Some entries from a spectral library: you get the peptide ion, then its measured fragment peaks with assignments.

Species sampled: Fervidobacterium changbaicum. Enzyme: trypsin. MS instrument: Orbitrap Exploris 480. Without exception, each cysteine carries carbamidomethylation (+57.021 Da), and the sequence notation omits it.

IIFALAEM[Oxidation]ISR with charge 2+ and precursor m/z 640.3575
{120.081, 51.3} F immonium, {129.102, 9.9}
{135.122, 4.2}, {136.076, 13.1}
{157.133, 10.8} int. AL-CO, {159.076, 4.9}
{171.112, 4.1}, {171.149, 8.5}
{175.119, 16.5} y(1), {185.128, 13.9} int. AL
{187.145, 4.8}, {191.118, 16.0} int. FA-CO
{199.180, 100.0} a(2), {201.087, 4.2} int. AE
{219.113, 16.0} int. FA, {221.442, 3.9}
{226.553, 55.3}, {226.579, 4.0}
{227.175, 54.0} b(2), {229.155, 5.1}
{233.164, 5.4}, {245.128, 3.8} y(2)-NH3
{251.150, 6.7}, {253.191, 5.3}
{262.152, 7.5} y(2), {266.667, 4.5}
{308.176, 4.5}, {332.197, 16.8} int. IFA
{374.245, 16.4} b(3), {375.238, 8.2} y(3)
{417.287, 4.6} a(4), {428.740, 4.0}
{429.241, 5.7}, {445.281, 8.6} b(4)
{458.279, 4.4}, {497.256, 4.3}
{522.276, 4.8} y(4), {570.928, 7.3}
{587.315, 9.9} y(5)-CH4SO, {623.356, 5.8}
{651.312, 17.6} y(5), {658.350, 26.2} y(6)-CH4SO
{722.347, 34.9} y(6), {730.285, 8.5}
{732.408, 7.3}, {752.384, 6.9}
{771.433, 23.7} y(7)-CH4SO, {835.432, 25.1} y(7)
{836.425, 8.9}, {842.470, 29.8} y(8)-CH4SO
{845.486, 5.7}, {865.476, 5.5}
{892.459, 4.4}, {906.474, 20.2} y(8)
{933.468, 4.2}, {946.519, 7.3}
{981.497, 6.4}, {989.283, 6.2}
{989.540, 74.9} y(9)-CH4SO, {1018.514, 4.0}
{1053.540, 49.6} y(9), {1054.527, 24.5}
{1055.550, 5.7}, {1166.608, 4.9} y(10)
Match probability: 99%

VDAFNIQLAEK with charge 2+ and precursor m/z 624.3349
{120.081, 78.2} F immonium, {129.066, 14.0}
{129.102, 37.9} y(1)-H2O, {130.086, 11.9} y(1)-NH3
{136.076, 20.5}, {143.117, 11.1}
{147.113, 22.6} y(1), {155.082, 9.4}
{159.076, 9.5} int. DA-CO, {159.091, 6.4}
{169.097, 26.1}, {175.119, 17.0}
{178.053, 6.7}, {187.072, 6.5} int. DA
{187.108, 31.0} a(2), {191.118, 19.2}
{199.108, 7.6}, {200.103, 10.9}
{200.141, 6.3}, {201.088, 6.3} int. AE
{210.027, 6.5}, {215.102, 100.0} b(2)
{226.534, 20.6}, {226.566, 36.4}
{227.103, 7.9}, {229.156, 6.8}
{230.128, 9.8}, {231.113, 12.6}
{240.134, 9.7}, {242.150, 6.7} int. IQ
{248.140, 23.1}, {258.144, 12.7} a(3)
{262.119, 9.4} int. FN, {272.173, 9.6}
{276.156, 10.1} y(2), {286.139, 41.6} b(3)
{347.192, 19.5} y(3), {356.193, 10.7} int. NIQ
{387.203, 10.2}, {399.127, 10.9}
{448.183, 6.5} int. DAFN, {460.276, 23.8} y(4)
{486.269, 13.6}, {561.266, 5.7}
{570.325, 6.9} y(5)-H2O, {571.309, 12.9} y(5)-NH3
{585.336, 9.6}, {586.337, 10.3}
{588.337, 27.3} y(5), {592.855, 7.7}
{701.416, 21.7} y(6), {714.428, 5.9}
{745.444, 5.9}, {798.439, 8.4} y(7)-NH3
{815.461, 40.5} y(7), {827.516, 6.3}
{849.420, 9.6}, {962.522, 23.0} y(8)
{971.529, 21.7}, {1033.571, 17.9} y(9)
{1111.670, 6.1}, {1120.821, 5.8}
{1131.577, 5.9} y(10)-NH3, {1148.594, 17.3} y(10)
Match probability: 99%

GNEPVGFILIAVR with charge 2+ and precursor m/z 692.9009
{120.081, 43.4} F immonium, {127.051, 11.2}
{129.102, 17.2} int. VG-CO, {136.076, 30.1}
{152.469, 6.4}, {155.046, 10.0} b(2)-NH3
{157.098, 14.1} int. VG, {162.351, 6.3}
{169.134, 25.8} int. PV-CO, {172.071, 36.2} b(2)
{175.120, 20.9} y(1), {183.150, 22.3}
{187.108, 9.7}, {197.128, 17.7} int. PV
{201.125, 6.5}, {205.100, 9.6}
{211.144, 12.1}, {226.531, 16.3}
{226.561, 100.0}, {227.102, 7.6} int. EP
{237.913, 6.3}, {276.102, 12.5}
{284.089, 13.6} b(3)-NH3, {339.202, 7.8}
{345.223, 8.6} y(3), {356.841, 7.5}
{542.853, 7.4} y(10) 2+, {571.389, 15.5} y(5)
{684.474, 17.3} y(6), {831.553, 17.5} y(7)
{888.560, 68.8} y(8), {922.492, 10.7}
{987.626, 18.9} y(9), {1084.692, 53.5} y(10)
Match probability: 99%